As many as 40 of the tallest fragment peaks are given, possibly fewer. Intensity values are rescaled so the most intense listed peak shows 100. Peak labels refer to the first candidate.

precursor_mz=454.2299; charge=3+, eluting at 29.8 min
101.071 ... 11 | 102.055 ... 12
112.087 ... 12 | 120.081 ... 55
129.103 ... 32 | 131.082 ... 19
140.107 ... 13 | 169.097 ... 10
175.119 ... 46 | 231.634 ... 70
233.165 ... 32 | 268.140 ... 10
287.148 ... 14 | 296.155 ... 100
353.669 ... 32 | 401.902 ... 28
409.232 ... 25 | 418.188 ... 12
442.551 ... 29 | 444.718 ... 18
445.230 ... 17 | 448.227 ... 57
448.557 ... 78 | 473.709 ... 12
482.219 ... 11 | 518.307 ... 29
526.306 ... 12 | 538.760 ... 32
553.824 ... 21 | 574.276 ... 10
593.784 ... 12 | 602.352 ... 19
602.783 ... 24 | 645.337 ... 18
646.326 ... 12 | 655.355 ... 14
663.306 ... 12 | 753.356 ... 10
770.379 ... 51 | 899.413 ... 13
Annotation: 175.12 y1 +R, 231.63 y3(2+) +MR, 296.16 y4(2+) +E, 353.67 y5(2+) +D, 418.19 y6(2+) +E, 482.22 y7(2+) +Q, 538.76 y8(2+) +L, 526.31 b4, 655.36 b5 +E, 770.38 b6 +D, 899.41 b7 +E, 593.78 b9(2+) +MR, 445.23 y3-NH3, 574.28 y4-NH3, 287.15 y4-H2O(2+), 473.71 y7-NH3(2+), 268.14 b2-NH3, 753.36 b6-NH3, 101.07 a1, 448.23 precursor-H2O(3+), 448.56 precursor-NH3(3+), 102.06 immonium E, 112.09 immonium R-NH3
Proposed sequence: QRLQEDEMRR
Confidence in the match: very high
Molecular formula: C53H93N21O19S
Explained intensity: 62%
Cleavages seen: 7 of 9
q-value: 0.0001
Source protein: UBX domain-containing protein 1 (UBXN1, Q04323)
Location: 136-145
Organism: Homo sapiens
Order not fixed by the main ion series: Q1-R2, M8-R9

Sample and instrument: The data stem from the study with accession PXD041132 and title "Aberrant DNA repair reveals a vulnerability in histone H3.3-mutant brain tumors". The analysed material came from Homo sapiens. Sample details: strain: U2OS; material: cells (histone gel bands from total extract). The peptides come from proteins digested with trypsin. Mass spectrometer Q Exactive HF, fragmentation HCD.